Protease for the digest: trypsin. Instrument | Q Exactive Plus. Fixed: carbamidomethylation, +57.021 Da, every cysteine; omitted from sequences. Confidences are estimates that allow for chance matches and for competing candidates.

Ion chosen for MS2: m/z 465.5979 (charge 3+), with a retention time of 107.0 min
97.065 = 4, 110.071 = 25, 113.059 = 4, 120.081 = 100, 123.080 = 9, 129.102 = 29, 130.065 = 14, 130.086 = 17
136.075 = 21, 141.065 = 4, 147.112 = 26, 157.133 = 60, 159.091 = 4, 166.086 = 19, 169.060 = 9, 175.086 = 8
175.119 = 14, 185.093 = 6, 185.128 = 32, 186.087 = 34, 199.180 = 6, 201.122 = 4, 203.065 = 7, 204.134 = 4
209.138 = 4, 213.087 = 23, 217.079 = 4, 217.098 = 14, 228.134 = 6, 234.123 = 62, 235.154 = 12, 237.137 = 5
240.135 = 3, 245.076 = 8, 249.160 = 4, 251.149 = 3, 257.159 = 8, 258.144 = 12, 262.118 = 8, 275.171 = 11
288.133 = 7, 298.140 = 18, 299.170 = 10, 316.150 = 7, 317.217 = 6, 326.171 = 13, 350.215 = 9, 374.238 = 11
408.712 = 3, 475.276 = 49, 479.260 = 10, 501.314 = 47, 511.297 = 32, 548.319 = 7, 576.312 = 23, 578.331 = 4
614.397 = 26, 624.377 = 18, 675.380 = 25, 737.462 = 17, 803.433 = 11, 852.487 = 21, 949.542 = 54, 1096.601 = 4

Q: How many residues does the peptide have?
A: The peptide is 12 residues long.

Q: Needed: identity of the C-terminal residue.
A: Residue: lysine (K).

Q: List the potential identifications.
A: LANFPDIIHVQK
How sure: confident, 99%

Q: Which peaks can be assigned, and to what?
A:
- imm(F), 120.081
- NF-CO internal, 234.123
- a2, 157.133
- y8, 949.542
- y8(2+), 475.276
- AN internal, 186.087
- y4, 511.297
- b2, 185.128
- y1-H2O, 129.102
- y1, 147.112
- PDIIHV internal, 675.380
- imm(H), 110.071
- PD internal, 213.087
- PDIIH internal, 576.312
- y7, 852.487
- y5, 624.377
- y6, 737.462
- y1-NH3, 130.086
- PDI internal, 326.171
- y2-NH3, 258.144
- y3, 374.238
- y2, 275.171
- b3, 299.170
- DIIH internal, 479.260
- IHV internal, 350.215
- NF internal, 262.118
- y2-H2O, 257.159
- VQ internal, 228.134
- PD-CO internal, 185.093
- y9, 1096.601
- IH internal, 251.149